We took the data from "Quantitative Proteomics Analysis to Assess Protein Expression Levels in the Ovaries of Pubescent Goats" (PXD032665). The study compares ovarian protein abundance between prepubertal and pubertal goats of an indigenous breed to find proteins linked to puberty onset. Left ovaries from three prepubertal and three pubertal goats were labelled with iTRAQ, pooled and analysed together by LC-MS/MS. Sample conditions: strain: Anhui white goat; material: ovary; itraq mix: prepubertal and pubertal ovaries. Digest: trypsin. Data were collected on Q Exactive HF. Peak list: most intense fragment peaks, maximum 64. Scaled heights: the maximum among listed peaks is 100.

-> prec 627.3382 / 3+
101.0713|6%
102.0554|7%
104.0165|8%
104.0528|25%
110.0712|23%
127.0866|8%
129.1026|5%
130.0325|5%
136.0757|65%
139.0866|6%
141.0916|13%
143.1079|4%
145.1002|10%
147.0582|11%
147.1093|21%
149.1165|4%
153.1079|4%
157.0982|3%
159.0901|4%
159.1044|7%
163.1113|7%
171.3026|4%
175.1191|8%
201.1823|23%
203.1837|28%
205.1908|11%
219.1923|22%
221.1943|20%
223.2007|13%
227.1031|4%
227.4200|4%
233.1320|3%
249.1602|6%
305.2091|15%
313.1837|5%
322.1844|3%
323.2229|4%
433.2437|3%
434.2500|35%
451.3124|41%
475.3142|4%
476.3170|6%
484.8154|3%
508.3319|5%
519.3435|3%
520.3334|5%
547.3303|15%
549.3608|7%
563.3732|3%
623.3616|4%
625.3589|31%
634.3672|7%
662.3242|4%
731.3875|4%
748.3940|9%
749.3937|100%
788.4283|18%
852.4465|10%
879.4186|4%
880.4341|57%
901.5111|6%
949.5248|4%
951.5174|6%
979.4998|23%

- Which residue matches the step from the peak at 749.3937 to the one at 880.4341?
  Observed 131.0404, residue mass 131.0405, matched to methionine (M).

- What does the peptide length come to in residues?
  It has 10 residues.

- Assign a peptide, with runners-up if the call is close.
  (+304.21)-ELSDMVIYC(+71.04)K(+304.21) [fairly high, 90%]

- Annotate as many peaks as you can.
  - imm E, 102.06
- imm M, 104.05
- imm Y, 136.08
- intact tag, 305.21
- y2^2+, 313.18
- b1, 434.25
- y1, 451.31
- a2, 519.34
- b2, 547.33
- y2, 625.36
- b3, 634.37
- b4-H2O, 731.39
- b4, 749.39
- y3, 788.43
- b5, 880.43
- y4, 901.51
- b6, 979.50